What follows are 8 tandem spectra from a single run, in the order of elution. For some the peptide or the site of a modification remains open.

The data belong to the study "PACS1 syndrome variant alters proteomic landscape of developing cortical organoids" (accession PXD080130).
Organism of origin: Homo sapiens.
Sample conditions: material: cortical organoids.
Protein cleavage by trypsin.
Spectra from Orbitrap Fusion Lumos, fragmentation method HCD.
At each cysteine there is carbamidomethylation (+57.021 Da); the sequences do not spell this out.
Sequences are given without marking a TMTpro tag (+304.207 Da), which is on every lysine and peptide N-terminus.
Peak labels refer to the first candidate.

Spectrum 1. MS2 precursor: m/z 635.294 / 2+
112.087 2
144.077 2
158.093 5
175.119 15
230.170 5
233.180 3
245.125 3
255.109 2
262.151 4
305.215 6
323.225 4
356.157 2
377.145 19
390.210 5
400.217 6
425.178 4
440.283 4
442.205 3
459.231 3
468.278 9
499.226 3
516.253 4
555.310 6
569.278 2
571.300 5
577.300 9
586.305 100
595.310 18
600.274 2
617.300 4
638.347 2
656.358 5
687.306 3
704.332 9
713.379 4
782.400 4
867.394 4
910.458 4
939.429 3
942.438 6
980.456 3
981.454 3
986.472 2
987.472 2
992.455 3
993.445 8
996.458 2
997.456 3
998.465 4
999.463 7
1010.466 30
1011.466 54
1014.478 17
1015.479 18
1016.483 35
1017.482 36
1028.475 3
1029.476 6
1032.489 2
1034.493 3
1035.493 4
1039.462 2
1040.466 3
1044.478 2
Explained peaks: 175.119 [y1] | 262.151 [y2] | 390.210 [y3] | 468.278 [b1] | 555.310 [b2] | 656.358 [b3] | 713.379 [b4] | 158.093 [y1-NH3] | 245.125 [y2-NH3] | 459.231 [y4-H3PO4] | 516.253 [y5-H3PO4] | 617.300 [y6-H3PO4] | 704.332 [y7-H3PO4] | 638.347 [b3-H2O] | 782.400 [b5-H3PO4] | 910.458 [b6-H3PO4] | 440.283 [a1] | 586.305 [precursor-H3PO4++] | 112.087 [immonium R-NH3] | 305.215 [intact tag]
Candidate: YSTGS[+79.9663]QSR
ID confidence: firm
Formula: C43[13C]7H82N13[15N]2O21P; Monoisotopic mass: 1268.5723 Da

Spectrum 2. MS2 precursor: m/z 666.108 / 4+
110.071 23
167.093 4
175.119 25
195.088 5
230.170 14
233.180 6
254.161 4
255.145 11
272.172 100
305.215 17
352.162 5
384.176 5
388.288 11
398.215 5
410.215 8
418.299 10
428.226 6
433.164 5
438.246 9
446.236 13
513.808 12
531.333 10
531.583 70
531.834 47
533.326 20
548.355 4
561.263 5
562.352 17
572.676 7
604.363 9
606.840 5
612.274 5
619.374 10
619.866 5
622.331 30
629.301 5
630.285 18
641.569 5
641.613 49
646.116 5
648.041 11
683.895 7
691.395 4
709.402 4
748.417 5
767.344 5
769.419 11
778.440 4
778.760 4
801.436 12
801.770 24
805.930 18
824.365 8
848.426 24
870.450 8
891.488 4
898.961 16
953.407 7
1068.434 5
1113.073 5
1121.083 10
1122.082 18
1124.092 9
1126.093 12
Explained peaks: 175.119 [y1] | 272.172 [y2] | 513.808 [b4++] | 606.840 [b6++] | 572.676 [b8+++] | 648.041 [b10+++] | 709.402 [b12+++] | 254.161 [y2-H2O] | 255.145 [y2-NH3] | 438.246 [y4-H3PO4] | 622.331 [y6-H3PO4] | 848.426 [y8-H3PO4] | 769.419 [y12-H3PO4++] | 870.450 [y14-H3PO4++] | 641.613 [precursor-H3PO4++++] | 305.215 [intact tag]
Candidate: SKSDGEAKPEPSPS[+79.9663]PR
ID confidence: good
Runners-up: SKSDGEAKPEPS[+79.9663]PSPR (speculative)
The doubt is over which residue is modified.
Formula: C93[13C]21H189N24[15N]6O39P; Monoisotopic mass: 2660.3992 Da

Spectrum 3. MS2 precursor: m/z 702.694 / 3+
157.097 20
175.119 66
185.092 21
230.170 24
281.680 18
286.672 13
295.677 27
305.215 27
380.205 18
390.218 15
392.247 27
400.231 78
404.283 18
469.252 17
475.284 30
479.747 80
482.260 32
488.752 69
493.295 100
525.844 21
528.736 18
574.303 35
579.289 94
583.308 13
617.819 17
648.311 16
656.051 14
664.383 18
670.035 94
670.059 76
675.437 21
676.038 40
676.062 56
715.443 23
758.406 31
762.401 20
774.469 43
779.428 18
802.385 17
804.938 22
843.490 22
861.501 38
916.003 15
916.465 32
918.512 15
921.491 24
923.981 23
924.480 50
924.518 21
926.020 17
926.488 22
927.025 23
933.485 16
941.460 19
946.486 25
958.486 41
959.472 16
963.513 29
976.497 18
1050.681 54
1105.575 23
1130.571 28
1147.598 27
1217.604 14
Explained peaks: 175.119 [y1] | 400.231 [y3] | 392.247 [b1] | 493.295 [b2] | 774.469 [b5] | 861.501 [b6] | 469.252 [y4-H3PO4] | 779.428 [y7-H3PO4] | 390.218 [y7-H3PO4++] | 963.513 [y9-H3PO4] | 482.260 [y9-H3PO4++] | 1147.598 [y11-H3PO4] | 574.303 [y11-H3PO4++] | 617.819 [y12-H3PO4++] | 758.406 [y15-H3PO4++] | 475.284 [b2-H2O] | 843.490 [b6-H2O] | 804.938 [b14-H3PO4++] | 670.035 [precursor-H3PO4+++] | 305.215 [intact tag]
Candidate: STPLASPSPSPGRS[+79.9663]PQR
ID confidence: firm
Formula: C80[13C]7H146N25[15N]2O31P; Monoisotopic mass: 2105.0591 Da

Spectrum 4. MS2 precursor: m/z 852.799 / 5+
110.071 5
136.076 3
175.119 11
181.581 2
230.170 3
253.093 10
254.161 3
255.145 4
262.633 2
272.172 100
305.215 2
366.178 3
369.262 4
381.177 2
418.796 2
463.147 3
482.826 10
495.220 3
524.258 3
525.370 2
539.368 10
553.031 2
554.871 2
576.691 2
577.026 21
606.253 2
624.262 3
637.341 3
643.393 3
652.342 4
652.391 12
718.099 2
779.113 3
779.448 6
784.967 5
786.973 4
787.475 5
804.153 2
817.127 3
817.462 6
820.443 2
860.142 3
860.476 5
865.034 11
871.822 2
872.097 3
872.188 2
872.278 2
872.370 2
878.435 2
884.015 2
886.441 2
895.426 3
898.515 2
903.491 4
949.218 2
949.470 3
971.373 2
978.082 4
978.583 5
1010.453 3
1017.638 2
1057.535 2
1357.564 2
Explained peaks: 175.119 [y1] | 272.172 [y2] | 524.258 [y4] | 262.633 [y4++] | 637.341 [y5] | 895.426 [y7] | 1010.453 [y8] | 369.262 [b1++] | 418.796 [b2++] | 482.826 [b3++] | 539.368 [b4++] | 865.034 [b10++] | 577.026 [b10+++] | 978.082 [b12++] | 652.391 [b12+++] | 254.161 [y2-H2O] | 255.145 [y2-NH3] | 1357.564 [y11-H3PO4] | 253.093 [int. HD] | 366.178 [int. IHD] | 495.220 [int. EIHD] | 652.342 [int. PVSRPD] | 110.071 [immonium H] | 136.076 [immonium Y] | 305.215 [intact tag] | 978.583 [b12++ isotope]
Candidate: KVQIPVSRPDPEPVS[+79.9663]DNEEDS[+79.9663]YDEEIHDPR
ID confidence: fair

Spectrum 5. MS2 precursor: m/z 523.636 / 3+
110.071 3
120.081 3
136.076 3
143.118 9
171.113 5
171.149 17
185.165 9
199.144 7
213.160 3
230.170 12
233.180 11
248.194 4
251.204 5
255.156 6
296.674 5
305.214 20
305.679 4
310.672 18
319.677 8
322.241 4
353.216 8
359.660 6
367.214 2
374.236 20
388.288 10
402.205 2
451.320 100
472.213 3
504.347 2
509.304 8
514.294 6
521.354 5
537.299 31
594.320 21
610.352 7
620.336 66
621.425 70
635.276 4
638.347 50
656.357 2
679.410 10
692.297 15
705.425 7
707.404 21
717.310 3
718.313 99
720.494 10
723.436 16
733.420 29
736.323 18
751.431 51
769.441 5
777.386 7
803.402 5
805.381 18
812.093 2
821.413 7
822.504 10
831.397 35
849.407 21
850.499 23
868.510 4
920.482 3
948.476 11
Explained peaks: 451.320 [y1] | 621.425 [y3] | 720.494 [y4] | 472.213 [b1] | 635.276 [b2] | 736.323 [b3] | 849.407 [b4] | 948.476 [b5] | 504.347 [y2-H2O] | 537.299 [b2-H3PO4] | 638.347 [b3-H3PO4] | 718.313 [b3-H2O] | 751.431 [b4-H3PO4] | 831.397 [b4-H2O] | 850.499 [b5-H3PO4] | 821.413 [a4] | 920.482 [a5] | 143.118 [int. VA-CO] | 171.113 [int. VA] | 171.149 [int. VV-CO] | 185.165 [int. LV-CO] | 199.144 [int. VV] | 213.160 [int. LV] | 136.076 [immonium Y] | 305.214 [intact tag]
Candidate: S[+79.9663]YTLVVAK
ID confidence: firm
Formula: C57[13C]14H120N11[15N]4O21P; Monoisotopic mass: 1567.8872 Da; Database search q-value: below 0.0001

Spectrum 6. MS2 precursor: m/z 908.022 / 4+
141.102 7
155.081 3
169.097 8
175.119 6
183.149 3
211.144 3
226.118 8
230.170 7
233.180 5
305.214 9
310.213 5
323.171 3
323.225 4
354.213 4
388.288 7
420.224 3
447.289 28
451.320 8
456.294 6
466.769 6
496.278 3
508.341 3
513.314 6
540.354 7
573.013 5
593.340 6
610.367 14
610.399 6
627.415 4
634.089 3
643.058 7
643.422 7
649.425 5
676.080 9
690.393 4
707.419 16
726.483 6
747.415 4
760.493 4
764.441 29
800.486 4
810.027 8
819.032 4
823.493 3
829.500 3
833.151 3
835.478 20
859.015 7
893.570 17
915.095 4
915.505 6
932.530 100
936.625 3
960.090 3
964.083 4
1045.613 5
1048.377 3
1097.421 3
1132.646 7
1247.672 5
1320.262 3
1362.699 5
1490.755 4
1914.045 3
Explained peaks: 175.119 [y1] | 513.314 [y4] | 610.367 [y5] | 707.419 [y6] | 354.213 [y6++] | 764.441 [y7] | 835.478 [y8] | 932.530 [y9] | 466.769 [y9++] | 1045.613 [y10] | 1132.646 [y11] | 1247.672 [y12] | 1362.699 [y13] | 1490.755 [y14] | 496.278 [b3++] | 859.015 [b7++] | 573.013 [b7+++] | 964.083 [b9++] | 643.058 [b9+++] | 676.080 [b10+++] | 833.151 [b14+++] | 690.393 [y6-NH3] | 747.415 [y7-NH3] | 915.505 [y9-NH3] | 893.570 [b3-H3PO4] | 447.289 [b3-H3PO4++] | 760.493 [b6-H3PO4++] | 810.027 [b7-H3PO4++] | 915.095 [b9-H3PO4++] | 141.102 [int. PA-CO] | 155.081 [int. GP] | 169.097 [int. PA] | 183.149 [int. PI-CO] | 211.144 [int. PI] | 226.118 [int. PQ] | 310.213 [int. VPI] | 323.171 [int. PPQ] | 420.224 [int. PPPQ] | 627.415 [int. PPK] | 726.483 [int. PPKV] | 936.625 [int. PPKVPI] | 305.214 [intact tag]
Candidate: SKS[+79.9663]PPKVPIVIQDDSLPAGPPPQIR
ID confidence: fair
Runners-up: S[+79.9663]KSPPKVPIVIQDDSLPAGPPPQIR (speculative)
The doubt is over which residue is modified.

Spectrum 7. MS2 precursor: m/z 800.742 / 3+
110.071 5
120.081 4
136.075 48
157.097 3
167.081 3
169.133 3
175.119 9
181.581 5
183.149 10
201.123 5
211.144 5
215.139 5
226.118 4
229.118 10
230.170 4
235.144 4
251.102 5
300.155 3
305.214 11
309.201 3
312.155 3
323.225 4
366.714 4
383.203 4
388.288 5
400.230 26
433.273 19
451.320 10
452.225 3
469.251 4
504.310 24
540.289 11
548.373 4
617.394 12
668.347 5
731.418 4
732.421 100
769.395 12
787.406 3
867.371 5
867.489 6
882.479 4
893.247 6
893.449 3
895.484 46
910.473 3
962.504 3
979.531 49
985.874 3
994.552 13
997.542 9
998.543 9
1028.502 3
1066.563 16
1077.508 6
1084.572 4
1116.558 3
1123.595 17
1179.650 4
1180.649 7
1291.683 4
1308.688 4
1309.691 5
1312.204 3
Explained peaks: 175.119 [y1] | 400.230 [y3] | 867.371 [y7] | 1077.508 [y9] | 433.273 [b1] | 504.310 [b2] | 617.394 [b3] | 732.421 [b4] | 895.484 [b5] | 994.552 [b6] | 1123.595 [b7] | 383.203 [y3-NH3] | 469.251 [y4-H3PO4] | 540.289 [y5-H3PO4] | 668.347 [y6-H3PO4] | 769.395 [y7-H3PO4] | 882.479 [y8-H3PO4] | 979.531 [y9-H3PO4] | 1066.563 [y10-H3PO4] | 1179.650 [y11-H3PO4] | 1308.688 [y12-H3PO4] | 867.489 [a5] | 183.149 [int. PL-CO] | 201.123 [int. LS] | 211.144 [int. PL] | 215.139 [int. LT] | 226.118 [int. PQ] | 229.118 [int. LD] | 300.155 [int. ALD] | 136.075 [immonium Y] | 305.214 [intact tag] | 1309.691 [y12-H3PO4 isotope]
Candidate: QALDYVELSPLTQAS[+79.9663]PQR
ID confidence: firm
Formula: C96[13C]7H168N25[15N]2O36P; Monoisotopic mass: 2399.2058 Da

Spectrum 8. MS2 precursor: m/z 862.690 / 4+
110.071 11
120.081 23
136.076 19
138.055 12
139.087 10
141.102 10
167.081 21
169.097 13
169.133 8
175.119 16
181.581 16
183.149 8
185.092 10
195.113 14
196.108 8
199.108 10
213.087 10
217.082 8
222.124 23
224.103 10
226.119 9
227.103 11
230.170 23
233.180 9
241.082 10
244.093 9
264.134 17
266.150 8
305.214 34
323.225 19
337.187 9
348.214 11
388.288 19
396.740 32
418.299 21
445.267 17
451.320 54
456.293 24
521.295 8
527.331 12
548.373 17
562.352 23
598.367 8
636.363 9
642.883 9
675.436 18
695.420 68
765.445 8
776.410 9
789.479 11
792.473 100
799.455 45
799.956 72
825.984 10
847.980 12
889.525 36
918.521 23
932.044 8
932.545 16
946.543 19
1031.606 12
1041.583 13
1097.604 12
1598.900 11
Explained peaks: 175.119 [y1] | 456.293 [y4] | 527.331 [y5] | 598.367 [y6] | 695.420 [y7] | 348.214 [y7++] | 792.473 [y8] | 396.740 [y8++] | 889.525 [y9] | 445.267 [y9++] | 418.299 [b1] | 562.352 [b3] | 675.436 [b4] | 789.479 [b5] | 918.521 [b6] | 1031.606 [b7] | 642.883 [b9++] | 799.455 [b12-H3PO4++] | 847.980 [b13-H3PO4++] | 141.102 [int. PA-CO] | 169.097 [int. PA] | 195.113 [int. PP] | 244.093 [int. NE] | 266.150 [int. PPA] | 337.187 [int. PPAA] | 120.081 [immonium F] | 305.214 [intact tag] | 799.956 [b12-H3PO4++ isotope]
Candidate: LSGINEIPRPFS[+79.9663]PPVTSNTS[+79.9663]PPPAAPLAR
ID confidence: fair
Runners-up: LSGINEIPRPFS[+79.9663]PPVTS[+79.9663]NTSPPPAAPLAR (speculative); LSGINEIPRPFS[+79.9663]PPVT[+79.9663]SNTSPPPAAPLAR (speculative); LSGINEIPRPFS[+79.9663]PPVTSNT[+79.9663]SPPPAAPLAR (speculative)
The doubt is over which residue is modified.